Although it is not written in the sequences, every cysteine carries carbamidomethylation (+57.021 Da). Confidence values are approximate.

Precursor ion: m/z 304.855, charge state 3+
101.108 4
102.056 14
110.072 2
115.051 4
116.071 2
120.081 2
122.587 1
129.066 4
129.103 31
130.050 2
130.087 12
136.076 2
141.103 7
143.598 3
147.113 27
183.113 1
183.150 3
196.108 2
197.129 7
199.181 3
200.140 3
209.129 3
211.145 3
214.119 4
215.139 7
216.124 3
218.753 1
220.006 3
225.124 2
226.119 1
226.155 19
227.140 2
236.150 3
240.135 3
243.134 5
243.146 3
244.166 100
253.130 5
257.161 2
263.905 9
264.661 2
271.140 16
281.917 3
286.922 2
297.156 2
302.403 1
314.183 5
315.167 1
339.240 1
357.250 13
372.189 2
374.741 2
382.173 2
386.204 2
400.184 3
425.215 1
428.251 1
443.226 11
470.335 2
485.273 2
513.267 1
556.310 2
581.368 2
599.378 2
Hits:
- AK[GG]EIIPK (prob. 0.75)
- AK[GG]EILPK (prob. 0.25)
I/L variants: identical fragment masses.
Labelled peaks, taking the likeliest candidate: 101.108 immonium K | 102.056 immonium E | 122.587 y2^2 | 129.103 y1-H2O | 130.087 y1-NH3 | 147.113 y1 | 183.150 IP-CO internal | 211.145 IP internal | 215.139 EI-CO internal | 225.124 EI-H2O internal | 226.155 y2-H2O | 227.140 y2-NH3 | 243.134 EI internal | 244.166 y2 | 297.156 b2-NH3 | 314.183 b2 | 339.240 y3-H2O | 357.250 y3 | 372.189 K[GG]E internal | 425.215 b3-H2O | 443.226 b3 | 470.335 y4 | 485.273 K[GG]EI internal | 556.310 b4 | 581.368 y5-H2O | 599.378 y5

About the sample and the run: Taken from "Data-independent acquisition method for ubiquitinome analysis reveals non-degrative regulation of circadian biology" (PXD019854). The biological source of the sample is Homo sapiens. Sample details: strain: U2OS; material: cells; treatment: MG132 (proteasome inhibitor); dose: 10 µM; time: 4 h; medium: DMEM with 10% fetal bovine serum; extract: diGly (K-ε-GG) antibody enrichment; fraction: pool P1. Proteins were digested with trypsin. Instrument: Q Exactive (fragmentation by HCD).